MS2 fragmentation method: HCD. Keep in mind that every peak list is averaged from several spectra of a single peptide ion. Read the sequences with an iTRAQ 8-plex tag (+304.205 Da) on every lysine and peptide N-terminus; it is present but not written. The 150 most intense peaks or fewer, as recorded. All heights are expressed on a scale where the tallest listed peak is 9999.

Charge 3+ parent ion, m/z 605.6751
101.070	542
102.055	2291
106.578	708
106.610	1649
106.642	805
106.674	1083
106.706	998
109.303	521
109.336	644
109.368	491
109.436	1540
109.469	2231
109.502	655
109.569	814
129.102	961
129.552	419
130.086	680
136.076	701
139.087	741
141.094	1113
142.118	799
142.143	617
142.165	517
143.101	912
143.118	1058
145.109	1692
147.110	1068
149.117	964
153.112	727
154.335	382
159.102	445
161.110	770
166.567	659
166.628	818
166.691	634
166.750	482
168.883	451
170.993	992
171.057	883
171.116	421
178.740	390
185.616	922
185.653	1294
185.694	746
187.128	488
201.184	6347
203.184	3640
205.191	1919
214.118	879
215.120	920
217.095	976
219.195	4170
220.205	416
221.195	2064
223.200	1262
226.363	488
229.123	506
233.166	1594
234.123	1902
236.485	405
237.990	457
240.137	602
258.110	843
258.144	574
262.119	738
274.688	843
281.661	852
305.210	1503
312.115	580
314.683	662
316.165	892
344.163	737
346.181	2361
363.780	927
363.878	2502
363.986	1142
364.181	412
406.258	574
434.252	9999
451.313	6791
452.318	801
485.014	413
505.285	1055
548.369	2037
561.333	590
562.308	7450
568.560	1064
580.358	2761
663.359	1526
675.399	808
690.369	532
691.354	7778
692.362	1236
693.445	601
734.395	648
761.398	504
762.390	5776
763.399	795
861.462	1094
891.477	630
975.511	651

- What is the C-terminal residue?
  Lysine (K)

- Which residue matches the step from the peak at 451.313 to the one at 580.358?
  The difference is 129.045, which corresponds to glutamate (E), residue mass 129.043.

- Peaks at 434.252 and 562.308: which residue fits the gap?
  The match is glutamine (Q): gap 128.056, residue mass 128.059.

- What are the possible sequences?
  {"EQEAVNFLEK": "very strong"}

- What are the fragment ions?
  451.313,y1
580.358,y2
693.445,y3
434.252,b1
562.308,b2
691.354,b3
762.390,b4
861.462,b5
975.511,b6
406.258,a1
663.359,a3
734.395,a4
101.070,Imm-Q
102.055,Imm-E
305.210,intact tag
452.318,y1+i
692.362,b3+i
763.399,b4+i

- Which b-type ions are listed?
  b1, b2, b3, b4, b5 and b6.

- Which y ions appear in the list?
  y1, y2 and y3.